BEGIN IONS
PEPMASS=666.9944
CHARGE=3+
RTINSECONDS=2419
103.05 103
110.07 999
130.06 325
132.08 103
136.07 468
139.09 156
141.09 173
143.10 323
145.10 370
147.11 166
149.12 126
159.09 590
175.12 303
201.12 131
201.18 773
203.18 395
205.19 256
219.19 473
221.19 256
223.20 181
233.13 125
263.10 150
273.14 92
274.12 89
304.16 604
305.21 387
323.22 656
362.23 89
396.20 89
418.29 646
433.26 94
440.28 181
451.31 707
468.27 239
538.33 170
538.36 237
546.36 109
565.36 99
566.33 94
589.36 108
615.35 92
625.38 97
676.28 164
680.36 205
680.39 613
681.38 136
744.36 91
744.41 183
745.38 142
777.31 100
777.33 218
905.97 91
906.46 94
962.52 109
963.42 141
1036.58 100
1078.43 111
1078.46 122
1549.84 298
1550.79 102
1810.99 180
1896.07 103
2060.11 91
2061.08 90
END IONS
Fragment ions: {"418.29": "b1+", "680.39": "b3+", "304.16": "y2+", "159.09": "W immonium", "305.21": "whole tag", "175.12": "y1+", "777.33": "y6+", "676.28": "y5+", "963.42": "y7+", "1078.43": "y8+", "1036.58": "b6+", "565.36": "b2+"}
Likeliest peptide: (itraq8)-IFDLQDWTQEDER
Estimated probability: 99%
Competing matches: none found
Modified residues: an iTRAQ 8-plex tag on the N-terminus; Calculated mass: 1997.9637 Da; Share of listed intensity explained: 26%; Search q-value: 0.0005; From protein: Succinate--CoA ligase [ADP-forming] subunit beta, mitochondrial (SUCLA2, A0ABI7ZC75); Taxon: Felis catus; Residues the ladder does not order: L4-Q5, Q9-D11

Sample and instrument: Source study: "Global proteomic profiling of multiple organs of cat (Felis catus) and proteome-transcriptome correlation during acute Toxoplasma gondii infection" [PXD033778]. Taxon: Felis catus. Sample conditions: time: 7 days post-infection. The proteins were cleaved with trypsin. Spectra from TripleTOF 5600.